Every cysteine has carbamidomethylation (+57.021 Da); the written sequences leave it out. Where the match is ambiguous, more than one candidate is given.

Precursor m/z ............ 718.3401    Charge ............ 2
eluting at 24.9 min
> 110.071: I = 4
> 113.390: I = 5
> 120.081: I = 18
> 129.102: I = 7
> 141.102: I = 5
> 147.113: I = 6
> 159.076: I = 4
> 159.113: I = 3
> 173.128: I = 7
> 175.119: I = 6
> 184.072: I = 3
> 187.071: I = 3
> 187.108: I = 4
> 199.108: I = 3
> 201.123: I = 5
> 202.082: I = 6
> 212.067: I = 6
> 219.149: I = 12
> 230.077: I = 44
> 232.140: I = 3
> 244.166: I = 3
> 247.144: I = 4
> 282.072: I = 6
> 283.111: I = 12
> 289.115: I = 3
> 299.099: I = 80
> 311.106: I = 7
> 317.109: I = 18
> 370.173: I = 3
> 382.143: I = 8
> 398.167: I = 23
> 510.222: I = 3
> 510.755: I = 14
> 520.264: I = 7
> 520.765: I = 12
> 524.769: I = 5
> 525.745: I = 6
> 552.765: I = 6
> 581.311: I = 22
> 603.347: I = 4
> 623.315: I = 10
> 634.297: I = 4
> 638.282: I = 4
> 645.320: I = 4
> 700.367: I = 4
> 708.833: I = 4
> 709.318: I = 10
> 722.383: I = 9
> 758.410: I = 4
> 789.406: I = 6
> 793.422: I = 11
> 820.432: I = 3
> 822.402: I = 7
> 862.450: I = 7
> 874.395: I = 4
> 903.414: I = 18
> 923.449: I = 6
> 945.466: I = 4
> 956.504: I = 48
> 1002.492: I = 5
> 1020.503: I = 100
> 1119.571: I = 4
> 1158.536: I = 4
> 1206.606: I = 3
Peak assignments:
y1+ +K	147.11
y4+ +M[Oxidation]TD	510.22
y5+ +Q	638.28
y6+ +A	709.32
y7+ +L	822.40
y8+ +T	923.45
y9+ +P	1020.50
y9++	510.76
y10+ +V	1119.57
y11+ +S	1206.61
b2+ +ND	230.08
b3+ +S	317.11
y1-H2O+	129.10
y6-CH4SO+	645.32
y9-CH4SO+	956.50
y9-H2O+	1002.49
b2-H2O+	212.07
b3-H2O+	299.10
b4-H2O+	398.17
a2+	202.08
a3+	289.12
internal SV-CO	159.11
internal SV	187.11
internal PT	199.11
Proposed sequence: NDSVPTLAQM[Oxidation]TDK
Probability correct: 0.99
Alternatives: none found
Modifications: oxidation on M10
Molecular formula: C58H98N16O24S
Theoretical neutral mass: 1434.6661 Da
Measured neutral mass: 1434.666 Da

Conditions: Proteolytic enzyme: trypsin. Fragmentation by HCD; spectra measured on Orbitrap Exploris 480.